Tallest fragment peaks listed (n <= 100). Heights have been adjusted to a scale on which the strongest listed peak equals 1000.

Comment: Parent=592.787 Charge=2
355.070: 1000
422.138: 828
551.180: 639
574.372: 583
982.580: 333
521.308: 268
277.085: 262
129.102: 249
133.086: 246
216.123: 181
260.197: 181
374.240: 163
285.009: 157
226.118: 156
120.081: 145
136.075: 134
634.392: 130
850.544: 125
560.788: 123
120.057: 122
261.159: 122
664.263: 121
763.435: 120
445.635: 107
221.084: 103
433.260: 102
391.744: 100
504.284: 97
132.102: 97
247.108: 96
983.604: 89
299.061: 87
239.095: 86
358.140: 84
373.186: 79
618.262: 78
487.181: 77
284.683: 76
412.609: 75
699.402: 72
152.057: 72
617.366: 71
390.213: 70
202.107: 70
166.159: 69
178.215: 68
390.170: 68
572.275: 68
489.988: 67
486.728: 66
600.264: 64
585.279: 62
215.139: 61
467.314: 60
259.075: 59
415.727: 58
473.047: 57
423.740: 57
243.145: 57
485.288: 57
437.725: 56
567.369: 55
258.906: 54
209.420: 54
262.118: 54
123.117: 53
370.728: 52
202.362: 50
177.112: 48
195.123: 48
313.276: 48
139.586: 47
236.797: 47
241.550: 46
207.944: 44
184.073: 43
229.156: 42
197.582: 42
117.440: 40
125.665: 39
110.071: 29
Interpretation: (-17.03)-QYM(+15.99)ELFNKI
Conf.: 99%
Could also be: -
Modified residues: cyclisation to pyroglutamate on the N-terminus and oxidation on M3 | Theoretical neutral mass: 1183.5583 Da | Backbone bonds with an ion: 6 of 8 | Source protein: Mediator of RNA polymerase II transcription subunit 20 (MED20, Q9H944) | Location: 192-200 | Protein's organism: Homo sapiens
Annotated peaks: b3 (422.138) | b4 (551.180) | y4 (521.308) | y2 (260.197) | y3 (374.240) | F immonium (120.081) | Y immonium (136.075) | y5 (634.392) | precursor-CH4SO(2+) (560.788) | y4(2+) (261.159) | b5 (664.263) | y6 (763.435) | y4-NH3 (504.284) | y1 (132.102) | a2 (247.108) | b3-CH4SO (358.140) | b4-CH4SO (487.181) | y5-NH3 (617.366) | internal-FNK (390.213) | internal-M(+15.99)EL (390.170) | b5-CH4SO (600.264)

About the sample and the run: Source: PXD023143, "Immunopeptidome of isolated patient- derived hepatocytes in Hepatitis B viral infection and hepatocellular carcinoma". The origin of the sample is Homo sapiens. Recorded for this sample: extract: HLA-I bound peptides (immunoprecipitation). Protease digestion: not performed. Note that the data were acquired on Orbitrap Fusion Lumos with HCD fragmentation.